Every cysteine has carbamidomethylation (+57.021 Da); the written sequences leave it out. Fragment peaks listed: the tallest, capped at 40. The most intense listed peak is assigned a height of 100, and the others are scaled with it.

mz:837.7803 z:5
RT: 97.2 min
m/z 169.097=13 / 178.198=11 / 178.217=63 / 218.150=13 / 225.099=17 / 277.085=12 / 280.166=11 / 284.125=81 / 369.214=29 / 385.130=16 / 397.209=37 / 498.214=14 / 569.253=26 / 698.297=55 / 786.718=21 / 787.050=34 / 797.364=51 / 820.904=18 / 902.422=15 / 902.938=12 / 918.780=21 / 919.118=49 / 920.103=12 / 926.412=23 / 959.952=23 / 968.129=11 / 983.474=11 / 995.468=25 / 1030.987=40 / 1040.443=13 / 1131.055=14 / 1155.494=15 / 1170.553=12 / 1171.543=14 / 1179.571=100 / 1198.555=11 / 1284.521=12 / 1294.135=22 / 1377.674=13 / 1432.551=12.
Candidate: SHCLAEVENDEM[+15.9949]PADLPSLAADYVESKDVCKNYAEAK [99%]
Modifications: oxidation on M12 | Chemical formula: C176H274N46O66S3 | Theoretical neutral mass: 4183.8660 Da | Matched intensity: 78% | Bond coverage: 18 of 36 | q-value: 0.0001 | Precursor neutral mass: 4183.865 Da
Assigned peaks: 1179.571 is y21 2+; 284.125 is internal-PAD; 698.297 is b6; 797.364 is b7; 919.118 is y25 3+ M+1; 1030.987 is y18 2+; 397.209 is internal-PADL; 787.050 is y21 3+ M+1; 369.214 is internal-PSLA; 569.253 is b5; 995.468 is y17 2+; 926.412 is b8; 959.952 is y16 2+; 786.718 is y21 3+; 918.780 is y25 3+; 820.904 is y14 2+; 225.099 is b2; 385.130 is b3; 1131.055 is y20 2+; 498.214 is b4; 1377.674 is y25 2+; 1040.443 is b9; 218.150 is y2; 169.097 is internal-PA; 1284.521 is b11; 277.085 is internal-EM[+15.9949]; 983.474 is y8

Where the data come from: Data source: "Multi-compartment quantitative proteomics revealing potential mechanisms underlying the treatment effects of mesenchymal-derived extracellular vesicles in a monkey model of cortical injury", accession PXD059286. The sample under study is from Macaca mulatta. Experimental condition: material: depleted plasma; health: cortical injury of primary motor cortex; time: 14 days after injury (before second infusion). Proteins were subjected to digestion with trypsin. How were the spectra acquired? On Orbitrap Fusion Lumos, using HCD.